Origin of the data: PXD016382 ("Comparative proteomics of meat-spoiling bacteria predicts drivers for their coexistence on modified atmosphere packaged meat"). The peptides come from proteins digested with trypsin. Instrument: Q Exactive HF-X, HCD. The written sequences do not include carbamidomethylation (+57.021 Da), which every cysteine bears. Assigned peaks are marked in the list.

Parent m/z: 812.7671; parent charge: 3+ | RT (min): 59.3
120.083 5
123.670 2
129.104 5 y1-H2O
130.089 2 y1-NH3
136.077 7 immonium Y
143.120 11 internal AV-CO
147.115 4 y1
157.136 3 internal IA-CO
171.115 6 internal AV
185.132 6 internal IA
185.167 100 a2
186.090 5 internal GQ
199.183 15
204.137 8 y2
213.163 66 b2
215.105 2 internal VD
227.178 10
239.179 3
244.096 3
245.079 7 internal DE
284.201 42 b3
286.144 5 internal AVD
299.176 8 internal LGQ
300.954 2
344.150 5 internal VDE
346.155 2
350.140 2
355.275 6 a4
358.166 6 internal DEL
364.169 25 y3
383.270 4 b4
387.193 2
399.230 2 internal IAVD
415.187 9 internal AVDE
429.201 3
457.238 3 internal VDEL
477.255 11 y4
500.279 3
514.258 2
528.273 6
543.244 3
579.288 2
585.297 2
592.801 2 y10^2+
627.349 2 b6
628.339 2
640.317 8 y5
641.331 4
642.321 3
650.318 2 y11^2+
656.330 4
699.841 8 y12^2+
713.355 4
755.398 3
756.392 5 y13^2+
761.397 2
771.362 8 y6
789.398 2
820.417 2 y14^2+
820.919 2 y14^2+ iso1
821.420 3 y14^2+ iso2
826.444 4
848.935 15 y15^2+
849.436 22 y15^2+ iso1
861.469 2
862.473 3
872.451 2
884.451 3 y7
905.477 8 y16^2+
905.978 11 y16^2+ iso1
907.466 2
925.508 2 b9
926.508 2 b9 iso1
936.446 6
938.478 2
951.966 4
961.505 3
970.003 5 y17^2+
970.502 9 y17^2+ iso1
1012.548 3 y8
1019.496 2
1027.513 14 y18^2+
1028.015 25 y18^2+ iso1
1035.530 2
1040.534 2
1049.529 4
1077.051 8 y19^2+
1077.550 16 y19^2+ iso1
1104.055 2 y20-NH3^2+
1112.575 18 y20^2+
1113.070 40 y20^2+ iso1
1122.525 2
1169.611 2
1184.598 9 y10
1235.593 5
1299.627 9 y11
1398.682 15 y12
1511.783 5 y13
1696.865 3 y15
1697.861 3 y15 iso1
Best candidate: VIAVDELGQIVDGDKIMYICGK (confidence 0.99)
Modified residues: only the fixed ones
Calculated mass: 2435.2440 Da
Error: +14.5 ppm
Matched intensity: 83%
Bonds covered: 19 of 21
Protein: Phosphoglucosamine mutase (glmM, A0AAW9JVI3)
Observed mass: 2435.279 Da